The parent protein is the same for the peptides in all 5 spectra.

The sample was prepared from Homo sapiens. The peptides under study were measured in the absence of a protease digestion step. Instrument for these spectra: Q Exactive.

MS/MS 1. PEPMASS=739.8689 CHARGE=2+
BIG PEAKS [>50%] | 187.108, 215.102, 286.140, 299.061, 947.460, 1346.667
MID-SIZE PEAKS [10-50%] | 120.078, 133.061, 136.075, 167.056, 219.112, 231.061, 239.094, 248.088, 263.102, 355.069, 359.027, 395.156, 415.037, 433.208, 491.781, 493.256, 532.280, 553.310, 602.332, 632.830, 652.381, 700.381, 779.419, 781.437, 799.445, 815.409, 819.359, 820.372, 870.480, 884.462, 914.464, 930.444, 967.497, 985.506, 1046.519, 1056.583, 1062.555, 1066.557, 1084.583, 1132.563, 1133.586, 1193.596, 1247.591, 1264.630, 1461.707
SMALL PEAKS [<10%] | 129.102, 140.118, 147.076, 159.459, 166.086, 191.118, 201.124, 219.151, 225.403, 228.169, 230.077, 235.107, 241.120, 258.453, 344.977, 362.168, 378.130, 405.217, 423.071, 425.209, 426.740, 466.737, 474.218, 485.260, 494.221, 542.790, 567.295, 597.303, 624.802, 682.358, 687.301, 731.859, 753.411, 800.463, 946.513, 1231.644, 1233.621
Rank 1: DVAFVKHSTVFDN 0.99
Fragment annotation:
y1	133.061
y2	248.088
y3	395.156
y4	494.221
y7	819.359
y8	947.460
y9	1046.519
y10	1193.596
y10^2	597.303
y11	1264.630
y11^2	632.830
y12^2	682.358
b2	215.102
b3	286.140
b4	433.208
b5	532.280
b8	884.462
b9	985.506
b9^2	493.256
b10	1084.583
b10^2	542.790
b11	1231.644
b12	1346.667
y2-H2O	230.077
y2-NH3	231.061
y3-NH3	378.130
y8-NH3	930.444
y11-NH3	1247.591
b7-H2O	779.419
b9-H2O	967.497
b10-H2O	1066.557
a2	187.108
a10	1056.583
internal AF-CO	191.118
internal TV	201.124
internal AF	219.112
internal VK	228.169
internal FD-CO	235.107
internal FD	263.102
internal VFD	362.168
imm F	120.078

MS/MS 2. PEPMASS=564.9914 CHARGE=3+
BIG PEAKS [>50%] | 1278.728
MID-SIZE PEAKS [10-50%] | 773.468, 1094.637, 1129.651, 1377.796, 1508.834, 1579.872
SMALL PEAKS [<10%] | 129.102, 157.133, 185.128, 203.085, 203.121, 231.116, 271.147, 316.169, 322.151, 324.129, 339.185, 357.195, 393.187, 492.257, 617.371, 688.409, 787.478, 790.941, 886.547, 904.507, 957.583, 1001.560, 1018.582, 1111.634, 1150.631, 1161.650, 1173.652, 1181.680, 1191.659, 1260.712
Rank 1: LAMVPSHAVVARTVGGK 0.99
Fragment annotation:
y6	617.371
y7	688.409
y8	787.478
y9	886.547
y10	957.583
y11	1094.637
y12	1181.680
y13	1278.728
y14	1377.796
y15	1508.834
y16	1579.872
b2	185.128
b3	316.169
y1-H2O	129.102
y13-H2O	1260.712
a2	157.133
internal AM	203.085
internal MV-CO	203.121
internal MV	231.116
internal PSH	322.151
internal PSHA	393.187
internal PSHAV	492.257

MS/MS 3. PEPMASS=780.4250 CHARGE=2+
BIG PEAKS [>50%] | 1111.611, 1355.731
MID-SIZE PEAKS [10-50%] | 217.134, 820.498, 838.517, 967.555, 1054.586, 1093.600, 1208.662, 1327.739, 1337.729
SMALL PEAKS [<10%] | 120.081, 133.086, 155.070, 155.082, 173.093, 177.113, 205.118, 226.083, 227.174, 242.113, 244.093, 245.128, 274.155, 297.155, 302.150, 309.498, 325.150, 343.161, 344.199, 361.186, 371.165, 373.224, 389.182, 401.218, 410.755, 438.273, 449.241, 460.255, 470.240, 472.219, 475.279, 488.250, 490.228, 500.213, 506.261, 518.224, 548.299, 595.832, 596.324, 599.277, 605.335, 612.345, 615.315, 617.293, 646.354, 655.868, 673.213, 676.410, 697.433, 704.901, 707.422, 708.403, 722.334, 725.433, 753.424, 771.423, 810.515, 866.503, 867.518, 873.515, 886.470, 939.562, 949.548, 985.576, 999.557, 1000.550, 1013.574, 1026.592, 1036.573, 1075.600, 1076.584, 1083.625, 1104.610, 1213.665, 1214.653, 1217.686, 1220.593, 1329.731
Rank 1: ENVLRILESGPFVS 0.99
Fragment annotation:
y2	205.118
y4	449.241
y5	506.261
y7	722.334
y10	1104.610
y11	1217.686
b2	244.093
b3	343.161
b5	612.345
b6	725.433
b7	838.517
b8	967.555
b9	1054.586
b10	1111.611
b11	1208.662
b12	1355.731
y5-H2O	488.250
b2-H2O	226.083
b3-H2O	325.150
b6-H2O	707.422
b6-NH3	708.403
b7-H2O	820.498
b7-H2O^2	410.755
b8-H2O	949.548
b8-H2O^2	475.279
b9-H2O	1036.573
b10-H2O	1093.600
b11-H2O^2	595.832
b11-NH3^2	596.324
b12-H2O	1337.729
a6	697.433
a7	810.515
a8	939.562
a9	1026.592
a12	1327.739
p-H2O^2	771.423
internal GP	155.082
internal PF-CO	217.134
internal IL	227.174
internal SGP	242.113
internal PF	245.128
internal GPF	302.150
internal PFV	344.199
internal SGPF	389.182
internal GPFV	401.218
imm F	120.081

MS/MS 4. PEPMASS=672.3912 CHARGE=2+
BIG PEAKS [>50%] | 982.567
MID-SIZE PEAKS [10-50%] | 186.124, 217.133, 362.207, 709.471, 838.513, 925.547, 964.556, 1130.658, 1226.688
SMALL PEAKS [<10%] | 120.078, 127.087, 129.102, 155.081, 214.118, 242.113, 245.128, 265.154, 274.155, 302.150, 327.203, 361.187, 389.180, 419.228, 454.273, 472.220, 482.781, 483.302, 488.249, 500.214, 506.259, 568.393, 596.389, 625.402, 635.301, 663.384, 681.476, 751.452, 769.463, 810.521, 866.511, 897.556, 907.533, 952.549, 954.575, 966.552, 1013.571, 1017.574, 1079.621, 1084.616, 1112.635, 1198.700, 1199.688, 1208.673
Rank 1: NVLRILESGPFV 0.99
Fragment annotation:
y2	265.154
y3	362.207
y4	419.228
y5	506.259
y6	635.301
y9	1017.574
y10	1130.658
b2	214.118
b3	327.203
b4	483.302
b5	596.389
b6	709.471
b7	838.513
b8	925.547
b9	982.567
b10	1079.621
b11	1226.688
y5-H2O	488.249
b8-H2O	907.533
b8-H2O^2	454.273
b9-H2O	964.556
b9-H2O^2	482.781
b11-H2O	1208.673
a2	186.124
a5	568.393
a6	681.476
a7	810.521
a8	897.556
a9	954.575
a11	1198.700
p-H2O^2	663.384
internal GP-CO	127.087
internal GP	155.081
internal PF-CO	217.133
internal SGP	242.113
internal PF	245.128
internal GPF	302.150
internal SGPF	389.180
imm F	120.078

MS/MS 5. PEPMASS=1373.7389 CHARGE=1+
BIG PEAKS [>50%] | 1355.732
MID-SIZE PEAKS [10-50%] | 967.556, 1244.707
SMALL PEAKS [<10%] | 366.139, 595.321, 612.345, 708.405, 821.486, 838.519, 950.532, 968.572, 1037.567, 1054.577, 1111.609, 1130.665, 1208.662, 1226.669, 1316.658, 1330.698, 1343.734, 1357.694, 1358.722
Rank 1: ENVLRILESGPF 0.99
Fragment annotation:
y10	1130.665
y11	1244.707
b5	612.345
b7	838.519
b8	967.556
b9	1054.577
b10	1111.609
b11	1208.662
y11-H2O	1226.669
b6-NH3	708.405
b7-NH3	821.486
b8-NH3	950.532
b9-NH3	1037.567
p-H2O	1355.732

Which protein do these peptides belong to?
Serotransferrin (TF, Q29443, Bos taurus).

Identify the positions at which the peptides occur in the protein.
ENVLRILESGPF (43-54), ENVLRILESGPFVS (43-56), NVLRILESGPFV (44-55), DVAFVKHSTVFDN (224-236), LAMVPSHAVVARTVGGK (266-282).

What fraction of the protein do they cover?
6% of the sequence (44 out of 704 residues).